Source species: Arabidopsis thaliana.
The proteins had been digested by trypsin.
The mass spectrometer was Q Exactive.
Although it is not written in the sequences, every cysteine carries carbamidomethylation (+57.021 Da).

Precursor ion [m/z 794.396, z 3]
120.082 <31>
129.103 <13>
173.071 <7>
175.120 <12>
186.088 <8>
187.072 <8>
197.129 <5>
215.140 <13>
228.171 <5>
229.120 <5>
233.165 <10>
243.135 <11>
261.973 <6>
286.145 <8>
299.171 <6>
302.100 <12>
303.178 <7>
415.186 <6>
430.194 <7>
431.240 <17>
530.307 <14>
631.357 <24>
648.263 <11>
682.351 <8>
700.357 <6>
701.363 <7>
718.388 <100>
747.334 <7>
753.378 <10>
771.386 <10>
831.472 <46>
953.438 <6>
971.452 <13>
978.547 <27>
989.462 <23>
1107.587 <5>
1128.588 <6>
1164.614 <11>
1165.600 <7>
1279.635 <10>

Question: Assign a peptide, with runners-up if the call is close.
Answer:
1. ELVKDDAW(+31.99)LDGEFISTVQQR [90%]

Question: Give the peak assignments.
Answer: 120.082 (F immonium), 175.120 (y1), 187.072 (DA internal), 215.140 (a2), 228.171 (VK internal), 229.120 (LD internal), 243.135 (b2), 302.100 (DDA internal), 303.178 (y2), 415.186 (LDGE internal), 430.194 (KDDA internal), 431.240 (y3), 530.307 (y4), 631.357 (y5), 682.351 (b6-H2O), 700.357 (b6), 701.363 (y6-NH3), 718.388 (y6), 753.378 (b7-H2O), 771.386 (b7), 831.472 (y7), 971.452 (b8-H2O), 978.547 (y8), 989.462 (b8), 1107.587 (y9), 1164.614 (y10), 1279.635 (y11)

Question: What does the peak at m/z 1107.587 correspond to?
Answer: m/z 1107.587 is identified as y9, representing the last 9 residues (EFISTVQQR), charge 1+.

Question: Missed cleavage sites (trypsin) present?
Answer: n = 1; after K4.

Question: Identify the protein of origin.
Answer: Malate dehydrogenase 1, cytoplasmic (MDH1, P93819), residues 212 to 231; number of other genes with the same peptide: 3.